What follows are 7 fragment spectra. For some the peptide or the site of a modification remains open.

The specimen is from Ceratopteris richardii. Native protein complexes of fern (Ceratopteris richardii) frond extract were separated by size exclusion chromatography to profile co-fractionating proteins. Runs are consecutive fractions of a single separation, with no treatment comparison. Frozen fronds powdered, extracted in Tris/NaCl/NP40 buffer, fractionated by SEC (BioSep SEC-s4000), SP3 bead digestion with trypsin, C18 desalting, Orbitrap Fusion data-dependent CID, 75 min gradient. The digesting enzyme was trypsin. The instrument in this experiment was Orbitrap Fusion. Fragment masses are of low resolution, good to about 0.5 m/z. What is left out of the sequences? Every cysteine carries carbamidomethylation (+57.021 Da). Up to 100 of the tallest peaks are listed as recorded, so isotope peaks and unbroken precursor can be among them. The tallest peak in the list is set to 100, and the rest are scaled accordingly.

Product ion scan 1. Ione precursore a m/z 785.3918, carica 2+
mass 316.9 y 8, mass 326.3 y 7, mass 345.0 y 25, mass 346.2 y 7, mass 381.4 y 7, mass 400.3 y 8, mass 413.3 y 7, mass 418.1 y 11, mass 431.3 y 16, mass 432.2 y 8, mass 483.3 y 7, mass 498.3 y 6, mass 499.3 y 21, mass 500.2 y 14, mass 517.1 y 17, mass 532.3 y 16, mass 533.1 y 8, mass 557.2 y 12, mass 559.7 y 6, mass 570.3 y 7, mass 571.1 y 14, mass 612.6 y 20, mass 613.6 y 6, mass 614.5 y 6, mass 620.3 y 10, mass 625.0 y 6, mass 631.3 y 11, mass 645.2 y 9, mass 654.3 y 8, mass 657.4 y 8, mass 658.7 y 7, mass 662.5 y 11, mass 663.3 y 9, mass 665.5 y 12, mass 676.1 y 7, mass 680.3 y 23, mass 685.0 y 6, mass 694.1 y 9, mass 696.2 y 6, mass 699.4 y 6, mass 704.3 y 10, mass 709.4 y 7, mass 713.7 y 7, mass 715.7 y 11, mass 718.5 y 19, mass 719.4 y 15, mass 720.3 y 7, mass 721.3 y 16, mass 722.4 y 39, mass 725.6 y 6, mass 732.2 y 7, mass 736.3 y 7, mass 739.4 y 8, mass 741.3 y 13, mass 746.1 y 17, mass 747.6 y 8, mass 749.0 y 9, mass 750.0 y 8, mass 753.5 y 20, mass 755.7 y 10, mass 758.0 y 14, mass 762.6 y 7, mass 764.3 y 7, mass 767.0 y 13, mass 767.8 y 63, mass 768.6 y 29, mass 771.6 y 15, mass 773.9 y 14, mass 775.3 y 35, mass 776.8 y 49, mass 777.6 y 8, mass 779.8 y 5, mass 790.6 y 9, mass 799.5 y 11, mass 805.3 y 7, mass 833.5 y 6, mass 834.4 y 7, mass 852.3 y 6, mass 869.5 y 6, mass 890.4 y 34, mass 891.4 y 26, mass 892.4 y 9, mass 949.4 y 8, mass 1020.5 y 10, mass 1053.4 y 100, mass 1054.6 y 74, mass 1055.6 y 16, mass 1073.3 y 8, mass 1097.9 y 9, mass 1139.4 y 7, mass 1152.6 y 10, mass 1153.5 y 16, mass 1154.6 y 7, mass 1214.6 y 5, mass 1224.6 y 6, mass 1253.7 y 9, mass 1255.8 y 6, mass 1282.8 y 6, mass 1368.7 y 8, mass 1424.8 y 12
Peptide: SNN[+0.9840]TVYTASVTGQVK
Conf.: 0.85
Not ruled out: SN[+0.9840]NTVYTASVTGQVK, probability 0.10
Too few site-determining ions to place the modification firmly.
Molecular formula: C66H108N18O26 | Intensity explained: 36% | Cleavages seen: 9 of 14 | Measured neutral mass: 1568.769 Da
Fragment assignments (first sequence):
316.9 → b3
400.3 → b4-18
413.3 → y4-18
418.1 → b4
431.3 → y4
499.3 → b5-18
517.1 → b5
532.3 → y5
631.3 → y6
680.3 → b6
685.0 → y13^2+
718.5 → y7
764.3 → b7-17
776.8 → precursor-18^2+
834.4 → b8-18
852.3 → b8
890.4 → y9
1020.5 → b10-18
1053.4 → y10
1054.6 → y10 isotope
1139.4 → b11
1152.6 → y11
1253.7 → y12
1368.7 → y13

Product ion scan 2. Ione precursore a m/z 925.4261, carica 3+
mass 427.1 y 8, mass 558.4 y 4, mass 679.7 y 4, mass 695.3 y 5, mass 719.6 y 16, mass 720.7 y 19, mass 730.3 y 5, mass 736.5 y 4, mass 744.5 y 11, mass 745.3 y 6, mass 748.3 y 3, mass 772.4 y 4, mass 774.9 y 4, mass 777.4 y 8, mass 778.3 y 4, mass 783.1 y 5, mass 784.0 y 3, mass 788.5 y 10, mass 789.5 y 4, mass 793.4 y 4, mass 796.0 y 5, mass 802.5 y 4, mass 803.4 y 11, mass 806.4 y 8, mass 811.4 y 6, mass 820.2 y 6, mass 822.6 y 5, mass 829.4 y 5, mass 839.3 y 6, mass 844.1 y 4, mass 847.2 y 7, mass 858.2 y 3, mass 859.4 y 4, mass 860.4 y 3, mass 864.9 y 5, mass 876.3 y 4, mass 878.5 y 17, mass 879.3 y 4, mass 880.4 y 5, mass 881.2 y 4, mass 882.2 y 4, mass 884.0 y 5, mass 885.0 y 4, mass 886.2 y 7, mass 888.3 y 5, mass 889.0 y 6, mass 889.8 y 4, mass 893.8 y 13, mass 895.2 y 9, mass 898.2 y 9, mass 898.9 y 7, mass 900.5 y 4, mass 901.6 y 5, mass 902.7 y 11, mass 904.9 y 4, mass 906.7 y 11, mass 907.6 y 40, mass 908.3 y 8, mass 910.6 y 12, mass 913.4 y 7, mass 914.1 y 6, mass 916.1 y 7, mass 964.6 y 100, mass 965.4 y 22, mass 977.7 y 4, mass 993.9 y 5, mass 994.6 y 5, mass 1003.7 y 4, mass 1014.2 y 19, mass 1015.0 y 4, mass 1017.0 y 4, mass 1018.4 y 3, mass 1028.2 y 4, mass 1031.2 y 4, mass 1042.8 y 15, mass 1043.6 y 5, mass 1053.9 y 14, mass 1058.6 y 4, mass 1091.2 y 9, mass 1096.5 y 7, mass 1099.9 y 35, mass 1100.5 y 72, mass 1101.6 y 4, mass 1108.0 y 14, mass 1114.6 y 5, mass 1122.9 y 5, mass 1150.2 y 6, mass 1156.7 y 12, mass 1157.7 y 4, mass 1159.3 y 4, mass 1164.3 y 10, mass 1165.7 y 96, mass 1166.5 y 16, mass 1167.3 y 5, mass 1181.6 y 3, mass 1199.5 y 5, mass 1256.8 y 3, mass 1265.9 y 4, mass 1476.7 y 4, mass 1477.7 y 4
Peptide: EDSIMN[+0.9840]GVPLEDFGGGHPDPNLTYAK
Conf.: 0.85
Not ruled out: something unlisted, probability 0.15
Molecular formula: C121H180N30O43S | Intensity explained: 34% | Cleavages seen: 8 of 25 | Measured neutral mass: 2773.256 Da
Fragment assignments:
730.3 → b7-18
744.5 → b14-18^2+
748.3 → b7
788.5 → y7-18
806.4 → y7
847.2 → b8
859.4 → y16^2+
916.1 → y17^2+
964.6 → y18^2+
1014.2 → y19^2+
1042.8 → y20^2+
1099.9 → y21^2+
1156.7 → y22-18^2+
1165.7 → y22^2+

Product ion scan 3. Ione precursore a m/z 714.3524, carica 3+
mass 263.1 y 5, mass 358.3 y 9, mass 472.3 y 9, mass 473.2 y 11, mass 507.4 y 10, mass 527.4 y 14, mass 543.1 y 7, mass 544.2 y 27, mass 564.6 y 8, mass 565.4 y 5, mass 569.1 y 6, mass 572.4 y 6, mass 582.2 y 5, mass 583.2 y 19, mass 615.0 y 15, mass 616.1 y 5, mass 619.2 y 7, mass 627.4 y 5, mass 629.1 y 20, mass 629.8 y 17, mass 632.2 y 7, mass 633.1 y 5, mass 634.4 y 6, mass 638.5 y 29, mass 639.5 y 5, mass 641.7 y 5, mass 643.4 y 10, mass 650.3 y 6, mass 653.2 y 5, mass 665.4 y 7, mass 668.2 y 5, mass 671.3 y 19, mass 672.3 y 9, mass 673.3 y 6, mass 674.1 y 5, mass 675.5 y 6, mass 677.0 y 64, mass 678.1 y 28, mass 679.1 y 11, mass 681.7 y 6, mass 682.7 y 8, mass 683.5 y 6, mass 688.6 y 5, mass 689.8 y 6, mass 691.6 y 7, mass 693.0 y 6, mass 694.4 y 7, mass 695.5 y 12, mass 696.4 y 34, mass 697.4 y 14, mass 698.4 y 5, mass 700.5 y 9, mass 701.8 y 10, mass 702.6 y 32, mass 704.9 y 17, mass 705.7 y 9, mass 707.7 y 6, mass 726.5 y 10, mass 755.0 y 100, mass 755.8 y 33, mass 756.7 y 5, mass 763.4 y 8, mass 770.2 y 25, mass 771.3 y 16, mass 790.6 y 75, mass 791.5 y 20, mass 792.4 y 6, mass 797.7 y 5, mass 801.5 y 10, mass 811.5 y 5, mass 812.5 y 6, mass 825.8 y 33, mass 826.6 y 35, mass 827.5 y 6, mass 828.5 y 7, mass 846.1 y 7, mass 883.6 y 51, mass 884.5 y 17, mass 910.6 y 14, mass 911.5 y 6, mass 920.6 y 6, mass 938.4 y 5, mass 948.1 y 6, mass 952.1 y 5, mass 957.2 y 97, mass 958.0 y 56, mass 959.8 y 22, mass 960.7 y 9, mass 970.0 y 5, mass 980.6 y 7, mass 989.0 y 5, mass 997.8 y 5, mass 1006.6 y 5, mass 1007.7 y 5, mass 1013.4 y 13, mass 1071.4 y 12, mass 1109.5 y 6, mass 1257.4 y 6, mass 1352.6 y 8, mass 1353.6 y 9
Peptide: QVFDAAGVPIEWEEHEVGK with an M+1 precursor
Conf.: 0.99
Molecular formula: C97H142N24O31 | Intensity explained: 42% | Cleavages seen: 9 of 18 | Measured neutral mass: 2140.035 Da (M+1 peak)
Fragment assignments:
358.3 → b3-17
472.3 → b4-18
473.2 → b4-17
507.4 → y8^2+
527.4 → y14^3+
544.2 → b5-17
632.2 → b6
638.5 → y17^3+
671.3 → b7-18 or y18^3+
677.0 → y11^2+
726.5 → y12^2+
755.0 → y13^2+
790.6 → y14^2+
825.8 → y15^2+
883.6 → y16^2+
910.6 → b16-18^2+
957.2 → y17^2+
1006.6 → y18^2+
1013.4 → y8
1352.6 → y11

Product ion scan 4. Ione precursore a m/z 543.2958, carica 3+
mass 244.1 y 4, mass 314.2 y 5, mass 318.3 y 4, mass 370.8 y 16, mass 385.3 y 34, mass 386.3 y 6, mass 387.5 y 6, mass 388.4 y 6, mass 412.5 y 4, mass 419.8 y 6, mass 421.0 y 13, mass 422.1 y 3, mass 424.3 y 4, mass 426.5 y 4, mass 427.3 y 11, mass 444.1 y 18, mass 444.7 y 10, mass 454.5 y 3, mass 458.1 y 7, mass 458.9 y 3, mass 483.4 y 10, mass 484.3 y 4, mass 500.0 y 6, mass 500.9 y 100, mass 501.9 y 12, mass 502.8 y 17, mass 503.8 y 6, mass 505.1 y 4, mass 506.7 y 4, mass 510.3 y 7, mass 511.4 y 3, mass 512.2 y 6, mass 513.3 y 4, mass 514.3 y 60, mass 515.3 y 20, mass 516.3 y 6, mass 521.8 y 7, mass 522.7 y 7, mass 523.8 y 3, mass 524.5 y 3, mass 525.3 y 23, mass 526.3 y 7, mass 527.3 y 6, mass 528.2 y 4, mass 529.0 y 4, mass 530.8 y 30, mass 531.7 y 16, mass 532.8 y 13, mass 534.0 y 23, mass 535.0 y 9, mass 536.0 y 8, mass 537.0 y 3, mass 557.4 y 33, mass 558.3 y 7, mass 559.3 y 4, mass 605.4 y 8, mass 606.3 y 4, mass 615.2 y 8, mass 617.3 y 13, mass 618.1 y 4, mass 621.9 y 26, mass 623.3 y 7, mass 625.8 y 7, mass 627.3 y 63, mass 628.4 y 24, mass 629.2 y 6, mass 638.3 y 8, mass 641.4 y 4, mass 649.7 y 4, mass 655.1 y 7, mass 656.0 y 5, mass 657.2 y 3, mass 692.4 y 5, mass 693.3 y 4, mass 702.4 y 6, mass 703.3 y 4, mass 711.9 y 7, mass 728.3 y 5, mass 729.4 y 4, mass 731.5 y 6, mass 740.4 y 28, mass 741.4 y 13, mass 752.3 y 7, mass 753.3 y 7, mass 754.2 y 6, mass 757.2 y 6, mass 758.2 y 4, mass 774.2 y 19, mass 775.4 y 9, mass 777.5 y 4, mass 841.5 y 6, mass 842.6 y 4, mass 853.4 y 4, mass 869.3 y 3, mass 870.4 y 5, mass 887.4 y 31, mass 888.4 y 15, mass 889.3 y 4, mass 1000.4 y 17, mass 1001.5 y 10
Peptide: NEDVSSAAIILEPIR with an M+1 precursor
Conf.: 0.99
Molecular formula: C70H119N19O25 | Intensity explained: 53% | Cleavages seen: 7 of 14 | Measured neutral mass: 1626.866 Da (M+1 peak)
Fragment assignments:
244.1 → b2
370.8 → y6^2+
385.3 → y3
386.3 → y3 isotope
427.3 → y7^2+
444.1 → b9^2+
458.1 → b4
500.9 → b10^2+
514.3 → y4
515.3 → y4 isotope
557.4 → b11^2+
615.2 → b6-17
621.9 → b12^2+
627.3 → y5
628.4 → y5 isotope
740.4 → y6
741.4 → y6 isotope
774.2 → b8
775.4 → b8 isotope
887.4 → b9
888.4 → b9 isotope
1000.4 → b10
1001.5 → b10 isotope

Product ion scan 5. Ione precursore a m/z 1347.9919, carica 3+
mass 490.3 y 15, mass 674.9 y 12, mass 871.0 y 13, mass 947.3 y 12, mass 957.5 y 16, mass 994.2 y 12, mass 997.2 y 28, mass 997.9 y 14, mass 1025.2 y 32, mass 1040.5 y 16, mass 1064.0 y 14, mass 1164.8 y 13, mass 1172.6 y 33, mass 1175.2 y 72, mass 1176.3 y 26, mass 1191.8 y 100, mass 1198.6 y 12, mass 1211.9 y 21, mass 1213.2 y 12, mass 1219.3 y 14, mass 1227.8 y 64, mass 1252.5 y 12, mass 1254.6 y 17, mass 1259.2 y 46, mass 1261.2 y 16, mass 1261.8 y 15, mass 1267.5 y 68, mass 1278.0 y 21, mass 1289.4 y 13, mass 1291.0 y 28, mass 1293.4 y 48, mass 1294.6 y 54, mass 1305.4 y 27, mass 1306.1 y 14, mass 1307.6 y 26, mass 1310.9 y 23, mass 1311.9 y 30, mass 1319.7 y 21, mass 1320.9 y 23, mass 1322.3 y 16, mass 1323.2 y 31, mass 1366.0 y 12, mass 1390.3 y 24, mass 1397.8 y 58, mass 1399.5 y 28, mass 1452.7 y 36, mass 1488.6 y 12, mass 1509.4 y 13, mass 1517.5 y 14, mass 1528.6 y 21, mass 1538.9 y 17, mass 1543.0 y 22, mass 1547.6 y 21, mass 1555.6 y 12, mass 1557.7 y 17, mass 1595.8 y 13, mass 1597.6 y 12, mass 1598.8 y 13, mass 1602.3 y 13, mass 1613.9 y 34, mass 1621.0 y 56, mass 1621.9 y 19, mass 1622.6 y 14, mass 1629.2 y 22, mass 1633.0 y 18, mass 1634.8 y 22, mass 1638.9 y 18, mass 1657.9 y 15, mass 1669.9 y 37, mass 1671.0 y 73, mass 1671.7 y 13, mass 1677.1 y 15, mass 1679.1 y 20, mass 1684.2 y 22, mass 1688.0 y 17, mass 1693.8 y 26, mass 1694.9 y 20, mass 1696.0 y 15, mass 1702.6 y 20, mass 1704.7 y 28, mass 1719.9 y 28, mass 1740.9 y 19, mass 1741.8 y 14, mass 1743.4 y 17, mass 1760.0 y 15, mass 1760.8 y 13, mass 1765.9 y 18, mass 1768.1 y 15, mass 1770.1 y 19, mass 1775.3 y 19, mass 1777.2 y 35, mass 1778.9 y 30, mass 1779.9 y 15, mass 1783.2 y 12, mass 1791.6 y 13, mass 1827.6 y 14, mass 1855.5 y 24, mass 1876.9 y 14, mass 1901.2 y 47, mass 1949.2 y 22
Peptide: GAIPTYVVGVNEDKYSPEEPIISNASCTTNCLAPFVK with an M+1 precursor
Conf.: 0.65
Not ruled out: GAIPTYVVGVN[+0.9840]EDKYSPEEPIISNASCTTNCLAPFVK, probability 0.10; GAIPTYVVGVNEDKYSPEEPIISN[+0.9840]ASCTTNCLAPFVK, probability 0.10; something unlisted, probability 0.15
Deamidation and a 13C precursor both add about 1 Da.
Measured neutral mass: 4040.954 Da (M+1 peak)
Fragment assignments (first sequence):
490.3 → y4
957.5 → b10
997.2 → y18^2+
1025.2 → b19^2+
1267.5 → y34^3+
1397.8 → y12
1543.0 → y27^2+
1547.6 → b29^2+
1621.0 → y29^2+
1669.9 → y15
1684.2 → b31^2+
1693.8 → b16
1694.9 → b16 isotope
1719.9 → y31^2+
1740.9 → b32^2+
1765.9 → y16-17

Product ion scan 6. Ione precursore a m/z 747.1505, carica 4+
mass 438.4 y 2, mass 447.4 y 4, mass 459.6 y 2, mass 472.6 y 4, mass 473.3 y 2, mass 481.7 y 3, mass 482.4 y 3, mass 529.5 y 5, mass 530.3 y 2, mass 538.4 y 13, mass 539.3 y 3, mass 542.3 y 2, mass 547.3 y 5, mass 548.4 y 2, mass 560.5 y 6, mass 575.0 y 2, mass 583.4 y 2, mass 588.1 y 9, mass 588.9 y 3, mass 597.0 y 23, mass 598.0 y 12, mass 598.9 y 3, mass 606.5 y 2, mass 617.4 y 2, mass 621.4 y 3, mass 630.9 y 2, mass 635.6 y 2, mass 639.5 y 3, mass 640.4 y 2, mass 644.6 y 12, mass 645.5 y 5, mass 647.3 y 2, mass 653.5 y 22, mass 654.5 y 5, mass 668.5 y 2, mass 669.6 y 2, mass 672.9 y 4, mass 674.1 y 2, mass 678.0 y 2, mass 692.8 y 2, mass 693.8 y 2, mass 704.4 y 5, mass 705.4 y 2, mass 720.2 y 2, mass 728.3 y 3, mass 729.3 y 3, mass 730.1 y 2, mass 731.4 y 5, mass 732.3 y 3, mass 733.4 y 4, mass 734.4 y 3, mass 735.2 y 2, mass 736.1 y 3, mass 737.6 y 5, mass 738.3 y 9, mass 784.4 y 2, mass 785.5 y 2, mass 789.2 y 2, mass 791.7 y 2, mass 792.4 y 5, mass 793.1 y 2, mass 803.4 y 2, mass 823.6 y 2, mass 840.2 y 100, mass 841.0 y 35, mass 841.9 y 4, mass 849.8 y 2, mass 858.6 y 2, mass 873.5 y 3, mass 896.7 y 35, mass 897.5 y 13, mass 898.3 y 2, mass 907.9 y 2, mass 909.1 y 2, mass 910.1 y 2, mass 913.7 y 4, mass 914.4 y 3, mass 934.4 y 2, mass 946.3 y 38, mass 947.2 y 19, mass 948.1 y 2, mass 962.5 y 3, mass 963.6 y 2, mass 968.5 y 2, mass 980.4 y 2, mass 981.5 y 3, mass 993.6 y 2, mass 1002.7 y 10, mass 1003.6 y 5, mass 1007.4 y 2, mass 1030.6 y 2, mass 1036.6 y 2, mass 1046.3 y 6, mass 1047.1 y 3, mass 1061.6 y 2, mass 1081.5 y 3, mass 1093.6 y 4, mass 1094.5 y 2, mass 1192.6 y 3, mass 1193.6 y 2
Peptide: HIADLAGNTSLVLPVPAFNVINGGSHAGNK with an M+2 precursor
Conf.: 0.85
Not ruled out: something unlisted, probability 0.15
Molecular formula: C132H211N39O40 | Intensity explained: 46% | Cleavages seen: 6 of 29 | Measured neutral mass: 2984.573 Da (M+2 peak)
Fragment assignments:
538.4 → b11-18^2+
597.0 → b12^2+
621.4 → b6
653.5 → b13^2+
792.4 → b8
840.2 → y17^2+
896.7 → y18^2+
946.3 → y19^2+
962.5 → b10-18
963.6 → b10-18 isotope
980.4 → b10
1002.7 → y20^2+
1093.6 → b11
1094.5 → b11 isotope
1192.6 → b12
1193.6 → b12 isotope

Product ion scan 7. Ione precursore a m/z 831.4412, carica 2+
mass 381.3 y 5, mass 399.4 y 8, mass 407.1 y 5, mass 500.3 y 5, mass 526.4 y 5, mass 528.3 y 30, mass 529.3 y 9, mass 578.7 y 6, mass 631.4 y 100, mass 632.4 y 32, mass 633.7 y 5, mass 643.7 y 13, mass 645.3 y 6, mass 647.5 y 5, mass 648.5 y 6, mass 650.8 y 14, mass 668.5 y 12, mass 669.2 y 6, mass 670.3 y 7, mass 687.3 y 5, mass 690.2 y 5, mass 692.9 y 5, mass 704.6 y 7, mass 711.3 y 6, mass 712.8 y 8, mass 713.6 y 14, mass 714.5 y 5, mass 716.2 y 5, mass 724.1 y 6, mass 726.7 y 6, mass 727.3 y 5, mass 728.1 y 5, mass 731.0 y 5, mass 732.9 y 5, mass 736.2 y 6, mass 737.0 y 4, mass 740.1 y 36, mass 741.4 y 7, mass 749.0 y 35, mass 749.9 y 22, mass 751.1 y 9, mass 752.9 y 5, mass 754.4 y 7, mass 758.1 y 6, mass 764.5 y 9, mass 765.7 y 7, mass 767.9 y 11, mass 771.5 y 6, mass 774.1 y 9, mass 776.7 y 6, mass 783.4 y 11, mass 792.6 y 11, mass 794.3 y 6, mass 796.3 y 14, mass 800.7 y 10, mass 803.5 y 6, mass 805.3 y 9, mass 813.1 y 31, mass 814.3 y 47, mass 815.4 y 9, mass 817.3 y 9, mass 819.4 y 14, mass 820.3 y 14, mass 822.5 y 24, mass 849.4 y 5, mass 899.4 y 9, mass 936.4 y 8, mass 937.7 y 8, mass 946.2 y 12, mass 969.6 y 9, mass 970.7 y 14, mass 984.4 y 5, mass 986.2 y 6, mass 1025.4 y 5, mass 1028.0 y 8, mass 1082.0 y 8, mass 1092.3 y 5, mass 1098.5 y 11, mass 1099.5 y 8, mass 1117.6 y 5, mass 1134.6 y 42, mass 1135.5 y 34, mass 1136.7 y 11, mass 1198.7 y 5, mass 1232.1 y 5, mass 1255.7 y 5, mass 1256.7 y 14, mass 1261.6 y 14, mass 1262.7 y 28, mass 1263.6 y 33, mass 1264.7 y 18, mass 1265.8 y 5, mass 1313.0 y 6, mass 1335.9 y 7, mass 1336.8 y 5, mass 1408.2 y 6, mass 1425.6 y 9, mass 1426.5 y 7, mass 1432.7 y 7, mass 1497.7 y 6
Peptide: SVLVEPTSGNTGIGLAF
Conf.: 0.99
Molecular formula: C74H120N18O25 | Intensity explained: 25% | Cleavages seen: 8 of 16 | Measured neutral mass: 1660.868 Da
Fragment assignments:
381.3 → b4-18
399.4 → b4
500.3 → a5
528.3 → b5
529.3 → b5 isotope
792.6 → y8
813.1 → b8
822.5 → precursor-18^2+
849.4 → y9
936.4 → y10
984.4 → b10
1117.6 → y12-17
1134.6 → y12
1135.5 → y12 isotope
1255.7 → b13
1263.6 → y13
1264.7 → y13 isotope
1425.6 → b15
1426.5 → b15 isotope